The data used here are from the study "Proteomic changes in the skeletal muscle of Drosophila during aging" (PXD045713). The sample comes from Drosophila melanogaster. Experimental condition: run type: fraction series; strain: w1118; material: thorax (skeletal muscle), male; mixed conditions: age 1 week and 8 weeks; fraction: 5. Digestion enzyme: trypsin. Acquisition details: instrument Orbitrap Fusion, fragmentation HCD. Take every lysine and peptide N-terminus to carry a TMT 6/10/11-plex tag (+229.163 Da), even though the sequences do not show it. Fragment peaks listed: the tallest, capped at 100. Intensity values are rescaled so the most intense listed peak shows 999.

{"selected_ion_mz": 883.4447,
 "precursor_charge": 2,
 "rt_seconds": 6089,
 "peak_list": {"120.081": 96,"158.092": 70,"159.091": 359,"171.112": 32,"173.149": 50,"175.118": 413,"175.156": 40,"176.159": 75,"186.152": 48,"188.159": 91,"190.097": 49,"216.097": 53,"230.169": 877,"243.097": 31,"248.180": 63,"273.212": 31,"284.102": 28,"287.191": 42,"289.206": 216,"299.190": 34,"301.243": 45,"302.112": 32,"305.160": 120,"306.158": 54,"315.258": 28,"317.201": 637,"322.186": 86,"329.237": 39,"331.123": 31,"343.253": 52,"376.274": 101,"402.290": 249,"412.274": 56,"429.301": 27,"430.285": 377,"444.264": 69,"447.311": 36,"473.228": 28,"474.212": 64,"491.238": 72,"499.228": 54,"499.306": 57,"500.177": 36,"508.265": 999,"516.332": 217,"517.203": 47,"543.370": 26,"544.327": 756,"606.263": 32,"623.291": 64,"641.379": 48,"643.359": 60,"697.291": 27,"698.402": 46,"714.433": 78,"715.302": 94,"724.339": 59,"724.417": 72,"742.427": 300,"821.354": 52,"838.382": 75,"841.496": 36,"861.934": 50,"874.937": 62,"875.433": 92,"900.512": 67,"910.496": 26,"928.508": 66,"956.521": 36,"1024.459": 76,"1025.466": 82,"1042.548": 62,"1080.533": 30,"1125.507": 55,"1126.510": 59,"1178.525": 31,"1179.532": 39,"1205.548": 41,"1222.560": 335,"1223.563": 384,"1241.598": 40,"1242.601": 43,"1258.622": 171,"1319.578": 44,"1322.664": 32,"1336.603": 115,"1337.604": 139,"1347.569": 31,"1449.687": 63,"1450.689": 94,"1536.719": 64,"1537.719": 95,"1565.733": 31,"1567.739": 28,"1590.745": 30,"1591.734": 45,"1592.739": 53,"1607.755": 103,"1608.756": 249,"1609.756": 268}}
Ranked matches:
  SLNPTWNTDWFR (very high, 99%)
Mods: only the fixed ones; Elemental formula: C79[13C]4H117N20[15N]O22; Mass error: -2.2 ppm; Intensity explained: 76%; Backbone bonds with an ion: 11 of 11; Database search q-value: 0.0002; Neutral mass: 1764.875 Da; Order not shown by the fragments: none
Peak assignments: {"120.081": "imm(F)", "158.092": "y(1)-NH3", "159.091": "imm(W)", "175.118": "y(1)", "216.097": "internal NT", "230.169": "intact tag", "289.206": "a(1)", "302.112": "internal DW", "305.160": "y(2)-NH3", "317.201": "b(1)", "322.186": "y(2)", "331.123": "internal NTD", "402.290": "a(2)", "412.274": "b(2)-H2O", "430.285": "b(2)", "491.238": "y(3)-NH3", "499.228": "internal NPTW", "508.265": "y(3)", "516.332": "a(3)", "517.203": "internal WNTD", "544.327": "b(3)", "606.263": "y(4)-NH3", "623.291": "y(4)", "641.379": "b(4)", "714.433": "a(5)", "715.302": "internal PTWNTD", "724.339": "y(5)", "724.417": "b(5)-H2O", "742.427": "b(5)", "821.354": "y(6)-NH3", "838.382": "y(6)", "874.937": "p-NH3++", "875.433": "p-NH3++ M+1", "900.512": "a(6)", "910.496": "b(6)-H2O", "928.508": "b(6)", "1024.459": "y(7)", "1025.466": "y(7) M+1", "1042.548": "b(7)", "1125.507": "y(8)", "1126.510": "y(8) M+1", "1222.560": "y(9)", "1223.563": "y(9) M+1", "1241.598": "b(9)-NH3", "1242.601": "b(9)-NH3 M+1", "1258.622": "b(9)", "1319.578": "y(10)-NH3", "1336.603": "y(10)", "1337.604": "y(10) M+1", "1449.687": "y(11)", "1450.689": "y(11) M+1"}